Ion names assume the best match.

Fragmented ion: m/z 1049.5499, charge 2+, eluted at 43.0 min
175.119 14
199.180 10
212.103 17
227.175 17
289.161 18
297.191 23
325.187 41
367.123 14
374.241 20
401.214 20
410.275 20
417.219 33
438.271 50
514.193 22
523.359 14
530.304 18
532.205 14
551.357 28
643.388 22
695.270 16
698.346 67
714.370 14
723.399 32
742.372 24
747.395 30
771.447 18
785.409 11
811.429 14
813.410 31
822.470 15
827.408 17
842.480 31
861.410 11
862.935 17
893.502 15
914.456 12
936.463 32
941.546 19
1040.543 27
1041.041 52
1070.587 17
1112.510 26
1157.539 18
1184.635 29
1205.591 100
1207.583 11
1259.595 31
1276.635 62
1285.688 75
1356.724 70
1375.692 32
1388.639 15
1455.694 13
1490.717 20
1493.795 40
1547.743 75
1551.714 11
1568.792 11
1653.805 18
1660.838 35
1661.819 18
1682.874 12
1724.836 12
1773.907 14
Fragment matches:
| m/z | ion |
|---|---|
| 175.119 | y1 |
| 289.161 | y3 |
| 417.219 | y4 |
| 530.304 | y5 |
| 643.388 | y6 |
| 771.447 | y7 |
| 842.480 | y8 |
| 941.546 | y9 |
| 1070.587 | y10 |
| 1184.635 | y11 |
| 1285.688 | y12 |
| 1356.724 | y13 |
| 1493.795 | y14 |
| 747.395 | y14(2+) |
| 1653.805 | y15 |
| 827.408 | y15(2+) |
| 1724.836 | y16 |
| 862.935 | y16(2+) |
| 936.463 | y17(2+) |
| 227.175 | b2 |
| 374.241 | b3 |
| 742.372 | b6 |
| 813.410 | b7 |
| 914.456 | b8 |
| 1157.539 | b10 |
| 1455.694 | b13 |
| 1568.792 | b14 |
| 199.180 | a2 |
| 714.370 | a6 |
| 785.409 | a7 |
| 1040.543 | precursor-H2O(2+) |
| 1041.041 | precursor-NH3(2+) |
Proposed peptide: LLFAC[Carbamidomethyl]HATNEVAQLIQGGR (confident, 99%)
Modified residues: carbamidomethylation on C5
Error: +3.0 ppm
Matched intensity: 47%
Bond coverage: 16 of 18
From protein: Mitochondrial pyruvate carrier 1 (MPC1, Q9Y5U8)
Protein's organism: Homo sapiens
Measured neutral mass: 2097.085 Da
Stretches of unproven order: none

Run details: The sample originates from Homo sapiens. Conditions of this sample: run type: fraction series; strain: Hep3B; material: cells; health: hepatocellular carcinoma; method: Q Exactive, data-dependent LC-MS/MS; fraction: fraction 20. Which fragmentation method? HCD.